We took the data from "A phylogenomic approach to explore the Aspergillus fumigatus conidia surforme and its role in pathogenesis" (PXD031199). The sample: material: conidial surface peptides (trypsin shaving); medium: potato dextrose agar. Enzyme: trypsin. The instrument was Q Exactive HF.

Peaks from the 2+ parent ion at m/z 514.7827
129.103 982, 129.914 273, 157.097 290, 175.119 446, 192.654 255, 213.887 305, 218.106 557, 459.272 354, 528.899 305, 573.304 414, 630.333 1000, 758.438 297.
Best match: VGNKGNANVR (0.99)
Chemical formula: C41H73N17O14
Precursor error: -1.4 ppm
Neutral mass: 1027.551 Da
Cleavage: one end was not made by the enzyme
Order not fixed by the main ion series: V1-G2, A7-V9
Peak annotations:
175.119 → y1
459.272 → y4
573.304 → y5
630.333 → y6
758.438 → y7
157.097 → b2
129.103 → a2